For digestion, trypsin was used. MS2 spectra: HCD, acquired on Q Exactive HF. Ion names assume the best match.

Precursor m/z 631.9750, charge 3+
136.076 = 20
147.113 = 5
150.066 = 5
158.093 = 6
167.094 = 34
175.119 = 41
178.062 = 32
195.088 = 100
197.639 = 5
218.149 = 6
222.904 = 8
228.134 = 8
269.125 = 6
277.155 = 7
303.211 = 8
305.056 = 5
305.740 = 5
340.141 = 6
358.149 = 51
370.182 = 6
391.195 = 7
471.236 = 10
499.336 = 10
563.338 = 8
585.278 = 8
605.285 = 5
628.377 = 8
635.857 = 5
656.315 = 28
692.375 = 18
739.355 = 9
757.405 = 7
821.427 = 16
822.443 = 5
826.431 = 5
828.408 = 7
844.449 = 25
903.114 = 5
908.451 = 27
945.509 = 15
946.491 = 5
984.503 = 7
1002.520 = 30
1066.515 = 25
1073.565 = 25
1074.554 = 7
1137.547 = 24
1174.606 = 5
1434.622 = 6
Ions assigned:
136.076  imm(Y)
158.093  y1-NH3
167.094  a2
175.119  y1
195.088  b2
228.134  LN internal
277.155  YL internal
303.211  y2
340.141  b3-H2O
358.149  b3
370.182  b7-H2O^2
391.195  YLN internal
471.236  b4
499.336  y4-CH4SO
563.338  y4
585.278  b5
628.377  y5-CH4SO
656.315  b6
692.375  y5
739.355  b7-H2O
821.427  y6
828.408  b8
844.449  y7-CH4SO
908.451  y7
1002.520  y9-CH4SO
1066.515  y9
1073.565  y10-CH4SO
1137.547  y10
1174.606  y11-CH4SO
Putative peptide: GHYLNATAGTSEEM[Oxidation]IKR
Confidence: very strong
Mods: oxidation on M14; Formula: C79H128N24O28S; Calculated monoisotopic mass: 1892.9051 Da; Matched intensity: 79%; Bond coverage: 13 of 16; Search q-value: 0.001; Precursor neutral mass: 1892.903 Da; Residues the ladder does not order: G1-H2, G9-T10, M14-I15